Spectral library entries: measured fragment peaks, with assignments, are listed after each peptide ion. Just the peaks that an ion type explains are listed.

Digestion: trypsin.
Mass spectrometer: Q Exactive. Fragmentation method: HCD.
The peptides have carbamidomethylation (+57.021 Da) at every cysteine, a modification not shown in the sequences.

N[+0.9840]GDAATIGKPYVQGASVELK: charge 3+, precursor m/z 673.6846
143.118	0.07 internal IG-CO
145.060	0.10 a2+
147.112	0.13 y1+
159.077	0.07 internal AS
171.112	0.05 internal IG
173.055	0.22 b2+
173.091	0.08 internal AT
186.123	0.65 internal GK
187.071	0.12 internal DA
187.145	0.17 internal TI-CO
198.087	0.07 internal GAS-H2O
215.138	0.08 internal TI
216.097	0.07 internal GAS
233.128	0.07 internal PY-CO
244.092	0.10 internal GDA
258.108	0.08 internal DAA
260.196	0.21 y2+
261.122	0.08 internal PY
288.082	0.76 b3+
299.206	0.10 internal IGK
316.148	0.05 internal SVE
331.124	0.19 a4+
341.109	0.14 b4-H2O+
343.199	0.05 y7-H2O++
359.118	0.41 b4+
360.190	0.07 internal PYV
371.230	0.05 y3-H2O+
389.239	0.07 y3+
400.256	0.05 internal TIGK
402.159	0.13 a5+
407.227	0.06 y8-H2O++
412.144	0.09 b5-H2O+
430.152	0.19 b5+
513.192	0.28 b6-H2O+
531.202	0.09 b6+
575.338	0.11 y5+
595.822	0.44 y11++
626.274	0.19 b7-H2O+
646.380	0.06 y6+
659.870	0.14 y12++
667.683	0.06 precursor-H2O+++
688.380	0.48 y13++
703.398	0.43 y7+
744.922	0.30 y14++
795.446	0.54 y15++
814.431	0.18 y8-NH3+
821.963	0.11 y16-H2O++
830.964	0.44 y16++
831.461	0.67 y8+
866.483	0.15 y17++
923.999	0.05 y18++
930.519	0.12 y9+
1093.588	0.07 y10+
1190.637	1.00 y11+
1375.757	0.07 y13+
Confidence: 98%